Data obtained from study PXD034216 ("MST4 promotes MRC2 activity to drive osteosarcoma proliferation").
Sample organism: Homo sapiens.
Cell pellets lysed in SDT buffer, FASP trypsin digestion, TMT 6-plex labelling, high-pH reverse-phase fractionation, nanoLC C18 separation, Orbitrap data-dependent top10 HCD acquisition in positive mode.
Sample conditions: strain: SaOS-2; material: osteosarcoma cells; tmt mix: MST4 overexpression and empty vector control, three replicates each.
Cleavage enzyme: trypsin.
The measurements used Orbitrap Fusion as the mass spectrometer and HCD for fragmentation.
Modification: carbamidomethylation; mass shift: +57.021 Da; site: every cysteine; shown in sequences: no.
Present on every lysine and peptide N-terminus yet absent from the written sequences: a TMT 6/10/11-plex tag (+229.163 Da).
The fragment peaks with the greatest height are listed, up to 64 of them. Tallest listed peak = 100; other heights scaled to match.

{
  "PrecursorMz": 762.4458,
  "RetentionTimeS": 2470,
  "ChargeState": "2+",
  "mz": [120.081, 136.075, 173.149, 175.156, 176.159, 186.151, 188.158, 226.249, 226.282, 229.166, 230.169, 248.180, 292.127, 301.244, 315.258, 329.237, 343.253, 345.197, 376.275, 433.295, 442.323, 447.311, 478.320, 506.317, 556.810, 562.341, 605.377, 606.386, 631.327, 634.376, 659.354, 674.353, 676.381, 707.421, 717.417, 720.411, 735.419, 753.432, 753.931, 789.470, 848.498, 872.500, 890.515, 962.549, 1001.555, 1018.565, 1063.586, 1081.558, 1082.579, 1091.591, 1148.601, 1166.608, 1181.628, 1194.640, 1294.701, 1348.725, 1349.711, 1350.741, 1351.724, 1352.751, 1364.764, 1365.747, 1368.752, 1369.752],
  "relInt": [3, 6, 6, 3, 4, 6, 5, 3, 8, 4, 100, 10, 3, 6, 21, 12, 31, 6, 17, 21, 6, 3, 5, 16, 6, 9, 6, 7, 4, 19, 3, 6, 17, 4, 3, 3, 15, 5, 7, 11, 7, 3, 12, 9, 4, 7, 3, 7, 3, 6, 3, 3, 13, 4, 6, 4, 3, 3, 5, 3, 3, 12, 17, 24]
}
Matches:
  LYQTLNEGK, probability 0.99
Mods: only the fixed ones | Formula: C63[13C]8H116N14[15N]2O20 | Calculated monoisotopic mass: 1522.8761 Da | Precursor mass error: +0.6 ppm | Backbone bonds with an ion: 8 of 8 | Species: Homo sapiens | Precursor neutral mass: 1522.877 Da | Order not fixed by the main ion series: none
Fragment assignments:
376.28	y1+
433.30	y2+
562.34	y3+
676.38	y4+
789.47	y5+
890.52	y6+
1018.57	y7+
1181.63	y8+
343.25	b1+
506.32	b2+
634.38	b3+
735.42	b4+
848.50	b5+
962.55	b6+
1091.59	b7+
1148.60	b8+
659.35	y4-NH3+
872.50	y6-H2O+
1001.56	y7-NH3+
717.42	b4-H2O+
315.26	a1+
478.32	a2+
606.39	a3+
753.43	prec-H2O++
753.93	prec-NH3++
292.13	internal-YQ
136.08	imm Y
230.17	intact tag